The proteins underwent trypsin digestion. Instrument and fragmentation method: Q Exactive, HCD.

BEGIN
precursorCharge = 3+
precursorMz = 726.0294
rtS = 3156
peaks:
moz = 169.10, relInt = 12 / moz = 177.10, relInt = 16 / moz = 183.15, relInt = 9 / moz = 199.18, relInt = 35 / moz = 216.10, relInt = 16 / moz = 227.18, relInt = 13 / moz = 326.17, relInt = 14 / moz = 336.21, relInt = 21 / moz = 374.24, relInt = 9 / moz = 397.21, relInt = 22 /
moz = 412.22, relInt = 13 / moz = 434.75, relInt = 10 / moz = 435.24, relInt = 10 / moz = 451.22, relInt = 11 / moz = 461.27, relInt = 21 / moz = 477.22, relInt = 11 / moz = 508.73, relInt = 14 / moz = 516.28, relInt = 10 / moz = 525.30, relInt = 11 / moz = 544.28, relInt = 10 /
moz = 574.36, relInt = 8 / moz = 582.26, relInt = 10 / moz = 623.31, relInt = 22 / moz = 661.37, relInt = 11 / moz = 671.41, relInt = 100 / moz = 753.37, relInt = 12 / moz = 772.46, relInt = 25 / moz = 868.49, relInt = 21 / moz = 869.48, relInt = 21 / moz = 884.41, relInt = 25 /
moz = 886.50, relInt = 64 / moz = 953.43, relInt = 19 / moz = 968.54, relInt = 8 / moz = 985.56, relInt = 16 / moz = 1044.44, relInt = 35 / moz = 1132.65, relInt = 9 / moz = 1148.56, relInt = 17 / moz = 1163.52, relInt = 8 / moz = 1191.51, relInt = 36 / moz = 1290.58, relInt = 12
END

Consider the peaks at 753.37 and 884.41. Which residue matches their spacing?
The observed gap, 131.04, agrees with the residue mass of methionine (M), 131.04.

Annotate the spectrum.
y3 374.24
y4 461.27
y5 574.36
y6 671.41
y6^2+ 336.21
y7 772.46
y8 886.50
y9 985.56
b2 227.18
b7 753.37
b8 884.41
b9 1044.44
b10 1191.51
b11 1290.58
y8-H2O 868.49
y8-H2O^2+ 434.75
y8-NH3^2+ 435.24
y9-NH3 968.54
a2 199.18
a10 1163.52
NT internal 216.10
VNTP internal 412.22
PLSNI internal 525.30

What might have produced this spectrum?
IIGMHSNMC(cam)FVNTPLSNIK, confident

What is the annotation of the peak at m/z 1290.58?
m/z 1290.58 is b11: the first 11 residues (IIGMHSNMCFV), charge 1+.

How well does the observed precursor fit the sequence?
Calculation gives m/z 726.0286, hence an error of +1.1 ppm.